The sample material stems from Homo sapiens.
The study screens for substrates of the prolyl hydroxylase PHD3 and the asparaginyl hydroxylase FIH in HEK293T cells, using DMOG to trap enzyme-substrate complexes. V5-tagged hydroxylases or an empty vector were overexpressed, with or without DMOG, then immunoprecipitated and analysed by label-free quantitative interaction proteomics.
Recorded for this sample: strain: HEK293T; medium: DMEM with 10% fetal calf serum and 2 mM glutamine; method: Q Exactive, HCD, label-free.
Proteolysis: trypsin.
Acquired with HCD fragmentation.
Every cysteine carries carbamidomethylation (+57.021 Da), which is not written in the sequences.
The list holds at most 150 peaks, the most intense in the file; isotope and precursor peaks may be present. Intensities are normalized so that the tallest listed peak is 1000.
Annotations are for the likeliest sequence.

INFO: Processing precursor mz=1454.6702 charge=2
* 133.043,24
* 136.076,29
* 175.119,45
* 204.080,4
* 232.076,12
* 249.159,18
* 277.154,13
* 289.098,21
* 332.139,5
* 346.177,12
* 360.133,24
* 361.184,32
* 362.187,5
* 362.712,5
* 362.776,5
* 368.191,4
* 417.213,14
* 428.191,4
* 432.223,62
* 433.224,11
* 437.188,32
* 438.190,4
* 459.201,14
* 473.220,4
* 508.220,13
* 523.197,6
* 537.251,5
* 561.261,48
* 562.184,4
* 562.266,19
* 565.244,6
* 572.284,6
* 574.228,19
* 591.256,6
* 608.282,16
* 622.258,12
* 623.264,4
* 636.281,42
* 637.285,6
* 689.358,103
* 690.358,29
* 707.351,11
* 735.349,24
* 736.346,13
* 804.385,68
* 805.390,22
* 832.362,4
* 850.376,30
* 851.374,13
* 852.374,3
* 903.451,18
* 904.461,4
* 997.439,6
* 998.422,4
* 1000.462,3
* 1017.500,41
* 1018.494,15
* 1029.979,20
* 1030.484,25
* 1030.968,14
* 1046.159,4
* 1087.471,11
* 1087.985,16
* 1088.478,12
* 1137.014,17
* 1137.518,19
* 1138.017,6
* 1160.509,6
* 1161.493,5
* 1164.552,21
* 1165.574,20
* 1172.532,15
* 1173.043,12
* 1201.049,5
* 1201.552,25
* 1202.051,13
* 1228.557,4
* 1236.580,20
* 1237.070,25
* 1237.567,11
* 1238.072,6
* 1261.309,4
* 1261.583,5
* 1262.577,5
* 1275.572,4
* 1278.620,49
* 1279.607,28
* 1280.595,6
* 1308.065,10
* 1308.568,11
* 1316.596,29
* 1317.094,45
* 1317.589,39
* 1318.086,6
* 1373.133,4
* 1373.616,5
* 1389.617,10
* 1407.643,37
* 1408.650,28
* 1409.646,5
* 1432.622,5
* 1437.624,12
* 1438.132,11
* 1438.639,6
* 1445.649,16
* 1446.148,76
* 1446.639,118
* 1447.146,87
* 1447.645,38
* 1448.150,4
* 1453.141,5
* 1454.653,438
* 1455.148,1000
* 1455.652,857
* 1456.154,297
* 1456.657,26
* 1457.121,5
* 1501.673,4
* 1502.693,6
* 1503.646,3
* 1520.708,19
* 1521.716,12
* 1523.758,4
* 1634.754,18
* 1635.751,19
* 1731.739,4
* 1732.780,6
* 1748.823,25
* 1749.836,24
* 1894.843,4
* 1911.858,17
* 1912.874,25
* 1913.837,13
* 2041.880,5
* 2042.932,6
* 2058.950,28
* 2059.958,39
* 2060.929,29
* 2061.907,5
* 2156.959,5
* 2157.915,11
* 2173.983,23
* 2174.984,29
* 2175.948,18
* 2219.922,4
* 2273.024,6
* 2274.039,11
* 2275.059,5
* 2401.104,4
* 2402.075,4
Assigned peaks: 133.043 is imm. C(cam); 136.076 is imm. Y; 175.119 is y1+; 204.080 is int. CA-CO; 232.076 is int. CA; 249.159 is a2+; 277.154 is b2+; 289.098 is int. CAG; 360.133 is int. CAGA; 361.184 is y3+; 362.187 is y3+ isotope; 432.223 is y4+; 433.224 is y4+ isotope; 437.188 is b3+; 438.190 is b3+ isotope; 508.220 is b4+; 537.251 is a5+; 561.261 is y5+; 562.266 is y5+ isotope; 565.244 is b5+; 608.282 is a6+; 636.281 is b6+; 637.285 is b6+ isotope; 689.358 is y6+; 690.358 is y6+ isotope; 707.351 is a7+; 735.349 is b7+; 736.346 is b7+ isotope; 804.385 is y7+; 805.390 is y7+ isotope; 832.362 is b8-H2O+; 850.376 is b8+; 851.374 is b8+ isotope; 852.374 is b8+ 2nd isotope; 903.451 is y8+; 904.461 is y8+ isotope; 997.439 is b9+; 1000.462 is y9-NH3+; 1017.500 is y9+; 1029.979 is y17++; 1030.484 is y17++ isotope; 1087.471 is y18++; 1137.014 is y19++; 1137.518 is y19++ isotope; 1138.017 is y19++ 2nd isotope; 1160.509 is b10+; 1164.552 is y10+; 1172.532 is y20++; 1173.043 is y20++ isotope; 1201.049 is y21++; 1236.580 is y22++; 1261.583 is y11-NH3+; 1262.577 is y11-NH3+ isotope; 1278.620 is y11+; 1308.065 is y23-NH3++; 1308.568 is y23-NH3++ isotope; 1316.596 is y23++; 1317.094 is y23++ isotope; 1317.589 is y23++ 2nd isotope; 1318.086 is y23++ 3rd isotope; 1373.133 is y24++; 1389.617 is y12-H2O+; 1407.643 is y12+; 1408.650 is y12+ isotope; 1409.646 is y12+ 2nd isotope; 1445.649 is prec-H2O++; 1446.148 is prec-NH3++; 1446.639 is prec-NH3++ isotope; 1447.146 is prec-NH3++ 2nd isotope; 1447.645 is prec-NH3++ 3rd isotope; 1501.673 is b13+; 1502.693 is y13-H2O+; 1520.708 is y13+; 1521.716 is y13+ isotope; 1634.754 is y14+; 1635.751 is y14+ isotope; 1748.823 is y15+; 1749.836 is y15+ isotope; 1894.843 is y16-NH3+; 1911.858 is y16+; 1912.874 is y16+ isotope; 2058.950 is y17+; 2059.958 is y17+ isotope; 2156.959 is y18-NH3+; 2173.983 is y18+; 2174.984 is y18+ isotope; 2273.024 is y19+; 2274.039 is y19+ isotope; 2275.059 is y19+ 2nd isotope; 2401.104 is y21+
Top candidate: YLCAGAVDFYNNLENFNVDKEAGER, probability 99%
Modified residues: only the fixed ones
Elemental formula: C127H186N34O43S
Calculated monoisotopic mass: 2907.3134 Da
Explained intensity: 39%
Taxon: Homo sapiens
Neutral mass: 2907.326 Da
Order taken from the database: G23-E24